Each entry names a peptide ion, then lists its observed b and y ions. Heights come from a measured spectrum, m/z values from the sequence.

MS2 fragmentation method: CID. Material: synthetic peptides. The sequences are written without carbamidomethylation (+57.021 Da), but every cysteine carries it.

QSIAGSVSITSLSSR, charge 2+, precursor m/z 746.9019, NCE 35
m/z 850.4629 intensiteit 100.0 <y(8)>
m/z 650.3468 intensiteit 59.0 <y(6)>
m/z 1093.5848 intensiteit 53.0 <y(11)>
m/z 1164.6219 intensiteit 41.0 <y(12)>
m/z 949.5313 intensiteit 33.0 <y(9)>
m/z 549.2991 intensiteit 26.0 <y(5)>
m/z 763.4308 intensiteit 22.0 <y(7)>
m/z 1036.5634 intensiteit 21.0 <y(10)>
m/z 349.1830 intensiteit 18.0 <y(3)>
m/z 462.2671 intensiteit 11.0 <y(4)>
m/z 1277.7059 intensiteit 10.0 <y(13)>
m/z 329.1819 intensiteit 9.0 <b(3)>
m/z 639.3566 intensiteit 9.0 <y(13)++>
m/z 582.8146 intensiteit 7.0 <y(12)++>
m/z 643.3409 intensiteit 7.0 <b(7)>
m/z 400.2191 intensiteit 6.0 <b(4)>
m/z 730.3730 intensiteit 5.0 <b(8)>
m/z 944.5048 intensiteit 5.0 <b(10)>
m/z 262.1510 intensiteit 4.0 <y(2)>
m/z 382.2191 intensiteit 4.0 <y(7)++>
m/z 682.8726 intensiteit 4.0 <y(14)++>
m/z 843.4570 intensiteit 3.0 <b(9)>
m/z 457.2405 intensiteit 2.0 <b(5)>
m/z 544.2725 intensiteit 2.0 <b(6)>
m/z 1144.6208 intensiteit 2.0 <b(12)>
m/z 1231.6528 intensiteit 2.0 <b(13)>
m/z 547.2960 intensiteit 1.0 <y(11)++>
m/z 1031.5367 intensiteit 1.0 <b(11)>
m/z 1364.7380 intensiteit 1.0 <y(14)>

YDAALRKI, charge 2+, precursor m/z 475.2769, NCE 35
m/z 336.2318 intensiteit 100.0 <y(6)++>
m/z 671.4563 intensiteit 56.0 <y(6)>
m/z 279.0975 intensiteit 39.0 <b(2)>
m/z 529.3820 intensiteit 29.0 <y(4)>
m/z 600.4191 intensiteit 27.0 <y(5)>
m/z 393.7452 intensiteit 26.0 <y(7)++>
m/z 350.1347 intensiteit 18.0 <b(3)>
m/z 421.1718 intensiteit 18.0 <b(4)>
m/z 416.2980 intensiteit 13.0 <y(3)>
m/z 409.7296 intensiteit 12.0 <b(7)++>
m/z 786.4832 intensiteit 10.0 <y(7)>
m/z 690.3569 intensiteit 7.0 <b(6)>
m/z 818.4519 intensiteit 5.0 <b(7)>
m/z 260.1969 intensiteit 3.0 <y(2)>
m/z 300.7132 intensiteit 2.0 <y(5)++>

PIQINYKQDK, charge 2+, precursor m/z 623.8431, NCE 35
m/z 1036.5422 intensiteit 100.0 <y(8)>
m/z 908.4836 intensiteit 92.0 <y(7)>
m/z 795.3995 intensiteit 88.0 <y(6)>
m/z 518.2933 intensiteit 81.0 <y(4)>
m/z 339.2027 intensiteit 76.0 <b(3)>
m/z 550.7904 intensiteit 58.0 <b(9)++>
m/z 575.3168 intensiteit 38.0 <y(9)++>
m/z 1100.5735 intensiteit 36.0 <b(9)>
m/z 681.3566 intensiteit 31.0 <y(5)>
m/z 211.1441 intensiteit 21.0 <b(2)>
m/z 452.2867 intensiteit 21.0 <b(4)>
m/z 729.3930 intensiteit 20.0 <b(6)>
m/z 985.5466 intensiteit 20.0 <b(8)>
m/z 566.3297 intensiteit 15.0 <b(5)>
m/z 857.4880 intensiteit 15.0 <b(7)>
m/z 390.1983 intensiteit 14.0 <y(3)>
m/z 262.1397 intensiteit 11.0 <y(2)>
m/z 1149.6262 intensiteit 4.0 <y(9)>
m/z 454.7455 intensiteit 2.0 <y(7)++>
m/z 493.2769 intensiteit 2.0 <b(8)++>
m/z 398.2034 intensiteit 1.0 <y(6)++>

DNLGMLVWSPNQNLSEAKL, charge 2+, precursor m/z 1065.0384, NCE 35
m/z 1007.5250 intensiteit 100.0 <y(18)++>
m/z 1200.6219 intensiteit 100.0 <y(11)>
m/z 999.4911 intensiteit 83.0 <b(18)++>
m/z 1386.7012 intensiteit 75.0 <y(12)>
m/z 1113.5398 intensiteit 48.0 <b(10)>
m/z 929.4550 intensiteit 25.0 <b(8)>
m/z 950.5035 intensiteit 23.0 <y(17)++>
m/z 1485.7697 intensiteit 23.0 <y(13)>
m/z 1016.4870 intensiteit 17.0 <b(9)>
m/z 743.3756 intensiteit 14.0 <b(7)>
m/z 799.9305 intensiteit 11.0 <y(14)++>
m/z 1582.7682 intensiteit 9.0 <b(14)>
m/z 1598.8536 intensiteit 8.0 <y(14)>
m/z 1869.8800 intensiteit 8.0 <b(17)>
m/z 547.3086 intensiteit 7.0 <y(5)>
m/z 774.4356 intensiteit 7.0 <y(7)>
m/z 893.9614 intensiteit 7.0 <y(16)++>
m/z 902.4942 intensiteit 7.0 <y(8)>
m/z 644.3073 intensiteit 6.0 <b(6)>
m/z 660.3926 intensiteit 5.0 <y(6)>
m/z 1355.6412 intensiteit 5.0 <b(12)>
m/z 865.4507 intensiteit 4.0 <y(15)++>
m/z 1469.6842 intensiteit 4.0 <b(13)>
m/z 1798.8429 intensiteit 4.0 <b(16)>
m/z 460.2766 intensiteit 3.0 <y(4)>
m/z 531.2231 intensiteit 3.0 <b(5)>
m/z 1227.5826 intensiteit 3.0 <b(11)>
m/z 1669.8003 intensiteit 3.0 <b(15)>
m/z 331.2340 intensiteit 2.0 <y(3)>
m/z 600.8146 intensiteit 2.0 <y(11)++>
m/z 693.8542 intensiteit 2.0 <y(12)++>
m/z 400.1827 intensiteit 1.0 <b(4)>
m/z 1729.8942 intensiteit 1.0 <y(15)>

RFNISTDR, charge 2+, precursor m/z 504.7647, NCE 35
m/z 834.4105 intensiteit 100.0 <b(7)>
m/z 175.1190 intensiteit 52.0 <y(1)>
m/z 852.4210 intensiteit 24.0 <y(7)>
m/z 478.2256 intensiteit 18.0 <y(4)>
m/z 531.3038 intensiteit 16.0 <b(4)>
m/z 705.3526 intensiteit 12.0 <y(6)>
m/z 418.2197 intensiteit 10.0 <b(3)>
m/z 618.3358 intensiteit 9.0 <b(5)>
m/z 719.3835 intensiteit 9.0 <b(6)>
m/z 591.3097 intensiteit 7.0 <y(5)>
m/z 304.1768 intensiteit 4.0 <b(2)>
m/z 290.1459 intensiteit 2.0 <y(2)>
m/z 391.1936 intensiteit 2.0 <y(3)>
m/z 426.7141 intensiteit 2.0 <y(7)++>
m/z 360.1954 intensiteit 1.0 <b(6)++>